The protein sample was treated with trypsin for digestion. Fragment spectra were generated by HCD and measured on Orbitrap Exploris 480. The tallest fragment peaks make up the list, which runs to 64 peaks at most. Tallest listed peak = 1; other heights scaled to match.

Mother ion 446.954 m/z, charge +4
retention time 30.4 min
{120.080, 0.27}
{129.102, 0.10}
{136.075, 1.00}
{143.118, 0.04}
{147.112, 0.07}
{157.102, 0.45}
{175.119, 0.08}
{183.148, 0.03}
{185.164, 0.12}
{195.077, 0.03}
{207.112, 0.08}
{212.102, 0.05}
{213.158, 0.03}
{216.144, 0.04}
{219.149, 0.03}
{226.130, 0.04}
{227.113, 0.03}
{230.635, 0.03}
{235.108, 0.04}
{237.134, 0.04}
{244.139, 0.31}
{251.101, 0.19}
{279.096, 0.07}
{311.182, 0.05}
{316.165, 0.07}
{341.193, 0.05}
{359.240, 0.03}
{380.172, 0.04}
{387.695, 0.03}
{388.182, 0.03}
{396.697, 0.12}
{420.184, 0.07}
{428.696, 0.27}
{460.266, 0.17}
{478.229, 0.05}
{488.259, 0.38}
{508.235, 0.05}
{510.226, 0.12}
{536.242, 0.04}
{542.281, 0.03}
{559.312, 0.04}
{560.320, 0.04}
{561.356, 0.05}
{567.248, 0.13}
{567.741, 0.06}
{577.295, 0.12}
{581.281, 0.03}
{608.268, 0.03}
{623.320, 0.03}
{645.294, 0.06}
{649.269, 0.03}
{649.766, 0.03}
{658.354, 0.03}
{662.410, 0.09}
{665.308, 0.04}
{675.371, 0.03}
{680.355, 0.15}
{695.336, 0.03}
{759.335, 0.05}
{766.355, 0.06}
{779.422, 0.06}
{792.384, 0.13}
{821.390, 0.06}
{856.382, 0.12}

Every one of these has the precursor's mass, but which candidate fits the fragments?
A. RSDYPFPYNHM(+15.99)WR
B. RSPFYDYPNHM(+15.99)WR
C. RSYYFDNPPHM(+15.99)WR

Candidate B, RSPFYDYPNHM(+15.99)WR. Matches (b and y ions) = 8 for A, 14 for B and 5 for C.

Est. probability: 99%
What each peak is:
ion	m/z
y1 +R	175.119
y3 +M(+15.99)W	508.235
y4 +H	645.294
y5 +N	759.335
y5++	380.172
y6 +P	856.382
y6++	428.696
y7++ +Y	510.226
y8++ +D	567.741
y9++ +Y	649.269
b2 +RS	244.139
b3 +P	341.193
b4 +F	488.259
b6 +YD	766.355
y5-CH4SO	695.336
y6-CH4SO	792.384
y6-CH4SO++	396.697
y6-NH3++	420.184
y7-CH4SO++	478.229
b2-H2O	226.130
b2-NH3	227.113
a2	216.144
a4	460.266
internal-PN	212.102
internal-YD-CO	251.101
internal-YD	279.096
Imm-F	120.080
Imm-Y	136.075
y9++ isotope	649.766